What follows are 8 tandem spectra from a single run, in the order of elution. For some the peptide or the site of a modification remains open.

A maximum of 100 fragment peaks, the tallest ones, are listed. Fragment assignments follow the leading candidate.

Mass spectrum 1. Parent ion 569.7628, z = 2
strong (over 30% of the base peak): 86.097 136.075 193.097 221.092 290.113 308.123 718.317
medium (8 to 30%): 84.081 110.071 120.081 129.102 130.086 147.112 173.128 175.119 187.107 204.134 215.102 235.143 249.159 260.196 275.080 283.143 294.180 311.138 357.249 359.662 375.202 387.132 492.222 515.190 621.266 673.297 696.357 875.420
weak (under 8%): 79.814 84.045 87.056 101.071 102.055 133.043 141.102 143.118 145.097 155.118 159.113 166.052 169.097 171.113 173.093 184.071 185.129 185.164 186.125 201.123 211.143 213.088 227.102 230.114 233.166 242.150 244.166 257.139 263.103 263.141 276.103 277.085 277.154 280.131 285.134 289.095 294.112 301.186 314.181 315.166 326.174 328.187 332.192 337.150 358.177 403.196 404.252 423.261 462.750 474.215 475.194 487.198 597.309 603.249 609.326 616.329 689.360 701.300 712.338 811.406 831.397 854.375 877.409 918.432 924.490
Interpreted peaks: -
Best candidate: unidentified
Precursor neutral mass: 1137.511 Da

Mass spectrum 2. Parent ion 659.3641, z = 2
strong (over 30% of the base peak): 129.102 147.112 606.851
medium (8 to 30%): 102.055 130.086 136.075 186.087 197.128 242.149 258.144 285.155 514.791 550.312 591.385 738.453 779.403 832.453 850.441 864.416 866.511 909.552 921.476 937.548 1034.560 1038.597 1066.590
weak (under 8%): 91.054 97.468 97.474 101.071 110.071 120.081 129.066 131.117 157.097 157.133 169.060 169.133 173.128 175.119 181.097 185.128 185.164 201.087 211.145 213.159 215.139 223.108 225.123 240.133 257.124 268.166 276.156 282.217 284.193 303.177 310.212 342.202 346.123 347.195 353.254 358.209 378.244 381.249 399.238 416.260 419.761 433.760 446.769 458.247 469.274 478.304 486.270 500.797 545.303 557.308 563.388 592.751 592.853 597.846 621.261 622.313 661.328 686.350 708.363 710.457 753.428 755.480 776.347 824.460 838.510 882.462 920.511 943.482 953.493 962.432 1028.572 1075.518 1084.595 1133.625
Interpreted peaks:
101.071: imm(Q)
102.055: imm(E)
120.081: imm(F)
129.102: y1-H2O
130.086: y1-NH3
147.112: y1
242.149: b2
258.144: y2-H2O
276.156: y2
347.195: y3
486.270: b4
622.313: y5
832.453: y7
Best candidate: [+57.0215]-IALMPLFQAEK
Estimated confidence: favoured, 65%
Next best: anything else [outside chance, 35%]
Precursor neutral mass: 1316.714 Da

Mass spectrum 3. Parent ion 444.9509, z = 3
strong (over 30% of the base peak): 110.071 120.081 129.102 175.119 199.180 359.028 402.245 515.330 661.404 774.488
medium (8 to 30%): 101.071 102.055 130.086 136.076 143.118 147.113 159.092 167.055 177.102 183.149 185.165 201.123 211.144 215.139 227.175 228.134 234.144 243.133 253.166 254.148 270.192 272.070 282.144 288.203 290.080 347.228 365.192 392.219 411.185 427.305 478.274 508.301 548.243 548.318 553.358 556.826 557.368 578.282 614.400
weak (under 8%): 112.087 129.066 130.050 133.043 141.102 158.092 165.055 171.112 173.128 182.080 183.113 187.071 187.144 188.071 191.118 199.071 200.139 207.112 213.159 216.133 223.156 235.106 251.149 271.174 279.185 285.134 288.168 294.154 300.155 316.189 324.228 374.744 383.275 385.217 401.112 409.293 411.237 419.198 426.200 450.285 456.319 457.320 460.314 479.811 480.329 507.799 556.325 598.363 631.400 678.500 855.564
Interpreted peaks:
101.071: a2
110.071: imm(H)
129.066: b2
129.102: y1-H2O
130.086: y1-NH3
147.113: y1
200.139: a3
216.133: y2-H2O
228.134: b3
234.144: y2
279.185: y5++
347.228: y3
365.192: b4
450.285: a5
460.314: y4
478.274: b5
553.358: y9++
557.368: y5
631.400: y11++
855.564: y7
Best candidate: AGVHIK[+57.0215]LPLLSK
Estimated confidence: favoured, 75%
Next best: anything else [outside chance, 25%]
Precursor neutral mass: 1331.831 Da

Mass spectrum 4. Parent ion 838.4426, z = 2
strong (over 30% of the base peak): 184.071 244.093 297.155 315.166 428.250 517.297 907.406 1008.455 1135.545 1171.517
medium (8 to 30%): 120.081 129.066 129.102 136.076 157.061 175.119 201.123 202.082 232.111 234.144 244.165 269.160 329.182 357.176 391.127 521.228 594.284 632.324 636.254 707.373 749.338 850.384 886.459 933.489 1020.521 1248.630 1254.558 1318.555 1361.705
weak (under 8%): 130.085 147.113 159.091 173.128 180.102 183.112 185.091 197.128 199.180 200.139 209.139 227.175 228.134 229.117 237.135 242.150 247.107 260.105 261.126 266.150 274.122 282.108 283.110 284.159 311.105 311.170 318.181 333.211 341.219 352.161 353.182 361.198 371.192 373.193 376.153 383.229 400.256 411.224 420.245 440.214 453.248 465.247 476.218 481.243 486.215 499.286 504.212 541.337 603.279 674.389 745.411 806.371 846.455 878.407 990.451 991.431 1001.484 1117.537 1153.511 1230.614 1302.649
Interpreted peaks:
129.102: y1-H2O
130.085: y1-NH3
147.113: y1
173.128: internal SL-CO
183.112: internal SL-H2O
184.071: b2-H2O
185.091: internal PS
199.180: internal LL-CO
201.123: internal SL
202.082: b2
227.175: internal LL
229.117: internal ID
234.144: y2
266.150: internal PSV-H2O
284.159: internal PSV
297.155: b3-H2O
315.166: b3
333.211: y3
371.192: internal PSVS
400.256: a4
420.245: y4
428.250: b4
499.286: y5-H2O
517.297: y5
541.337: b5
632.324: y6
745.411: y7
846.455: y8
933.489: y9
1020.521: y10
1117.537: y11-H2O
1135.545: y11
1230.614: y12-H2O
1248.630: y12
1361.705: y13
Best candidate: [+57.0215]-GSLLIDSSTIDPSVSK
Estimated confidence: favoured, 75%
Next best: anything else [outside chance, 25%]
Precursor neutral mass: 1674.871 Da

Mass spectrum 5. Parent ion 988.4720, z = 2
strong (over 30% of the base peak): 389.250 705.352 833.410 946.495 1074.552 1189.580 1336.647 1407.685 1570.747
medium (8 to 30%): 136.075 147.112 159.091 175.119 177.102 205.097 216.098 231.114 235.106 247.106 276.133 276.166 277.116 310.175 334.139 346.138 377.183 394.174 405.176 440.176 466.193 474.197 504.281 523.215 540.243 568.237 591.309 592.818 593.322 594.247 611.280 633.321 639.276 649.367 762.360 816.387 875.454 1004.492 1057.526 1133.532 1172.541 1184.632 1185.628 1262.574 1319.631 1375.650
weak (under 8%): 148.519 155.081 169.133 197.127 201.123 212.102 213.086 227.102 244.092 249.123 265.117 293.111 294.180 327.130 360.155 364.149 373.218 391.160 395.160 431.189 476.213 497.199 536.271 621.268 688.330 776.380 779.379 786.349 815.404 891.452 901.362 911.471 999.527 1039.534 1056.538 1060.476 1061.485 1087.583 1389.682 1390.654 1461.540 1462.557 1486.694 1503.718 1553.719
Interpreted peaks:
136.075: imm(Y)
175.119: y1
177.102: internal GF-CO
205.097: internal GF
216.098: internal DQ-CO
235.106: internal YA
244.092: internal DQ
249.123: internal FE-CO
265.117: internal EY-CO
276.133: b3
276.166: y2
277.116: internal FE
293.111: internal EY
334.139: internal GFE
346.138: internal EYA-H2O
364.149: internal EYA
377.183: a4
389.250: y3
391.160: internal FDQ
405.176: b4
497.199: internal GFEY
504.281: y4
540.243: a5
568.237: b5
591.309: y5
611.280: a6
621.268: b6-H2O
639.276: b6
688.330: y6-NH3
705.352: y6
786.349: b7
815.404: y7-H2O
816.387: y7-NH3
833.410: y7
946.495: y8
1056.538: y9-H2O
1057.526: y9-NH3
1074.552: y9
1189.580: y10
1319.631: y11-NH3
1336.647: y11
1389.682: y12-H2O
1390.654: y12-NH3
1407.685: y12
1553.719: y13-NH3
1570.747: y13
Best candidate: AGFEYAFDQLQNSN[+0.9840]ITR at M+1
Estimated confidence: probable, 90%
Formula: C87H127N23O30
Backbone bonds with an ion: 14 of 16
Precursor neutral mass: 1974.929 Da (M+1 peak)
Residues the ladder does not order: A1-F3

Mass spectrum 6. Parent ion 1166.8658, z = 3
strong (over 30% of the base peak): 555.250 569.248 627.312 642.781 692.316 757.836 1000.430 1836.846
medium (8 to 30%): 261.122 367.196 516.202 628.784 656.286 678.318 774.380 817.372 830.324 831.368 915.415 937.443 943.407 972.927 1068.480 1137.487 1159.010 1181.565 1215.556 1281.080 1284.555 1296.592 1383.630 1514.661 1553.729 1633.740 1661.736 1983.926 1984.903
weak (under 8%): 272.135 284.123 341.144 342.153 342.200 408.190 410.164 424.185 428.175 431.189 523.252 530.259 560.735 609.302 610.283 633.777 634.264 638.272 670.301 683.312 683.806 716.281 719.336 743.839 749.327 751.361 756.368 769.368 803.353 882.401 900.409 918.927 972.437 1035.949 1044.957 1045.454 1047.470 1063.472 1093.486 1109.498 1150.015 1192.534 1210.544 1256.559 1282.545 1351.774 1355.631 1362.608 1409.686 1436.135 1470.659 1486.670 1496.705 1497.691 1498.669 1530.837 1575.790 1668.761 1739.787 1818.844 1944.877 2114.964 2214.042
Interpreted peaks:
261.122: internal PY
272.135: b2
284.123: internal PAN[+0.9840]
341.144: internal PAN[+0.9840]G
342.153: internal GHF
342.200: internal IDL
367.196: y3
408.190: internal YFP
424.185: internal PYY
428.175: internal PAN[+0.9840]GS
431.189: internal FPAN[+0.9840]
516.202: b4
530.259: y4
560.735: b10-NH3++
569.248: b10++
610.283: y5-NH3
627.312: y5
633.777: b11-H2O++
634.264: b11-NH3++
642.781: b11++
683.312: b12-H2O++
683.806: b12-NH3++
692.316: b12++
716.281: b6
749.327: b13-NH3++
757.836: b13++
774.380: y6
830.324: b7
831.368: b14++
915.415: b16++
918.927: y16++
937.443: y7
943.407: b8
972.437: a9
972.927: b17++
1000.430: b9
1035.949: b19-H2O++
1044.957: b19++
1045.454: b19++ iso1
1068.480: y8
1109.498: a10
1137.487: b10
1150.015: b21-H2O++
1159.010: b21++
1181.565: y9
1215.556: b22++
1256.559: a11
1281.080: b23++
1284.555: b11
1296.592: y10
1355.631: a12
1362.608: b24++
1383.630: b12
1409.686: y11
1436.135: b25++
1486.670: a13
1496.705: y12
1514.661: b13
1553.729: y13
1633.740: a14
1661.736: b14
1668.761: y14
1739.787: y15
1818.844: y16-H2O
1836.846: y16
1983.926: y17
2114.964: y18
Best candidate: RDEDAENLGHFVMFPAN[+0.9840]GSIDLMYFPYYGK at M+1
Estimated confidence: probable, 90%
Formula: C160H225N37O48S2
Backbone bonds with an ion: 24 of 29
Precursor neutral mass: 3497.576 Da (M+1 peak)
Residues the ladder does not order: R1-D2, E3-D4, A5-E6, Y28-K30

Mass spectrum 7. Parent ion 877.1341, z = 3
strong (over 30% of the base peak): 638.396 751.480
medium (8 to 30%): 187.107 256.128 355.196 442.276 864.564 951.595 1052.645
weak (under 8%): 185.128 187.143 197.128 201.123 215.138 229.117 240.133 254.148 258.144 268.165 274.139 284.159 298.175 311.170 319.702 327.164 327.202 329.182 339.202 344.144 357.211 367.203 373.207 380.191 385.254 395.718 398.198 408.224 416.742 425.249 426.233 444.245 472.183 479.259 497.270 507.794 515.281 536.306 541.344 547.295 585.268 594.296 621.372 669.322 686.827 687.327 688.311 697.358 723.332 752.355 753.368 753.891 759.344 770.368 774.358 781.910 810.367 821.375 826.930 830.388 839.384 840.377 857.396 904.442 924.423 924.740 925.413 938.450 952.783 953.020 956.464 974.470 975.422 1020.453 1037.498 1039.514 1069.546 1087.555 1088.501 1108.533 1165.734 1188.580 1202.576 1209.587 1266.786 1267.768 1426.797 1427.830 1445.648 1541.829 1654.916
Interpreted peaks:
187.107: b2
187.143: internal TL-CO
197.128: internal PV
201.123: internal TV
215.138: internal TL
229.117: internal LN[+0.9840]
240.133: internal SVA-H2O
254.148: internal PVG
256.128: b3-H2O
258.144: internal SVA
268.165: internal GPI
274.139: b3
319.702: y6++
329.182: internal SVAA
355.196: b4-H2O
357.211: internal VSVA
373.207: b4
385.254: y3
425.249: y4-NH3
426.233: b5-H2O
442.276: y4
444.245: b5
497.270: b6-H2O
515.281: b6
541.344: y5
621.372: y6-NH3
638.396: y6
669.322: b8-H2O
687.327: b8
751.480: y7
774.358: b9
857.396: b10-H2O
864.564: y8
951.595: y9
956.464: b11-H2O
974.470: b11
1052.645: y10
1069.546: b12-H2O
1087.555: b12
1165.734: y11
1202.576: b13
1266.786: y12
1426.797: y13
1445.648: b15-H2O
1541.829: y14
1654.916: y15
Best candidate: SVSVAAGDSTVLN[+0.9840]C[+57.0215]TLTSLLPVGPIR at M+1
Estimated confidence: probable, 90%
Formula: C113H194N30O39S
Backbone bonds with an ion: 20 of 25
Precursor neutral mass: 2628.380 Da (M+1 peak)
Residues the ladder does not order: S1-V2, G7-D8, T10-V11, P24-R26

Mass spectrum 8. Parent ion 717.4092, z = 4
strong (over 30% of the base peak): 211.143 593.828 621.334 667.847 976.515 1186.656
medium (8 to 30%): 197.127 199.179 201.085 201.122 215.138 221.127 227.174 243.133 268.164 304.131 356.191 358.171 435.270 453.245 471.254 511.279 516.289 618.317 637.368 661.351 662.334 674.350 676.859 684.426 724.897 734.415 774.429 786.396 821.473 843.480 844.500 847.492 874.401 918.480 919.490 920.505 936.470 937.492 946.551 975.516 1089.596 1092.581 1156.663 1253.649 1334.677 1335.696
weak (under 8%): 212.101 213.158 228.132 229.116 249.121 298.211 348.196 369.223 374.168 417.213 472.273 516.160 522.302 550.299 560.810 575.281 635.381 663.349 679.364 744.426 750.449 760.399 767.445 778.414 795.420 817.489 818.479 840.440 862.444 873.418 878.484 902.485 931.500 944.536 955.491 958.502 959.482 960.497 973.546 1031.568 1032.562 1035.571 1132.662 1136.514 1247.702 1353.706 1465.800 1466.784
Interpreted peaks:
197.127: internal VP
199.179: internal II-CO
201.122: internal LS
211.143: internal PI
213.158: internal LV
215.138: internal TI
227.174: internal II
228.132: internal IGG
268.164: internal AVP
304.131: b3
356.191: internal IGGQ
417.213: b4
435.270: y3
453.245: internal PIGGQ
511.279: b10++
550.299: y4
560.810: b11++
575.281: b6
593.828: y11++
621.334: y5
667.847: b13-H2O++
674.350: b7
676.859: b13++
734.415: y6
919.490: y8
944.536: b18++
958.502: y9-H2O
959.482: y9-NH3
976.515: y9
1089.596: y10
1186.656: y11
1334.677: b13-H2O
1465.800: b14
Best candidate: VGM[+15.9949]LSAVPHLVMTIIVPIGGQIADFLR at M+3
Estimated confidence: secure, 99%
Formula: C131H219N33O34S2
Backbone bonds with an ion: 16 of 26
Precursor neutral mass: 2865.608 Da (M+3 peak)
Residues the ladder does not order: V1-M3, S5-A6, P8-L10, M12-T13, I15-V16, G20-Q21, F25-R27

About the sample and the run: The sample derives from Mus musculus. The sample: genotype: wild type. The protease here was trypsin. Spectra were acquired by HCD fragmentation; the instrument was Q Exactive Plus.